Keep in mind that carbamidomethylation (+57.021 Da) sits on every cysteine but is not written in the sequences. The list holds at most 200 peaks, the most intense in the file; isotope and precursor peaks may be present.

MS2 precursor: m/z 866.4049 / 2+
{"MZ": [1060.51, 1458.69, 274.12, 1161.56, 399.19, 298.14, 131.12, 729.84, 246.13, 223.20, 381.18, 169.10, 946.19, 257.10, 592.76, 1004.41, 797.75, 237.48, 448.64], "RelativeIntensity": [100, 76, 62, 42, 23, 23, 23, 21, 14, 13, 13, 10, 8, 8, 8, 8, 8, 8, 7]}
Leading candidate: ICPAETPEGSNCGLVK
Assignment confidence: 60%
Lower-ranked matches: something else [40%]
Observed mass: 1730.795 Da
Peak identities: y10 at 1060.51, y11 at 1161.56, y14 at 1458.69, y14++ at 729.84, b2 at 274.12, a2 at 246.13, PA internal at 169.10, PAE internal at 298.14, PAET internal at 399.19

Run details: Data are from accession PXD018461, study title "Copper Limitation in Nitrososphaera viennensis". Sample from Nitrososphaera viennensis EN76. Conditions of this sample: strain: EN76; material: cells; treatment: copper limitation (TETA chelator); time: 13 days; extract: TRIzol protein extract. Digestion: trypsin. Acquired on Q Exactive Plus. Charge deconvolution was applied to those fragments whose charge was readable.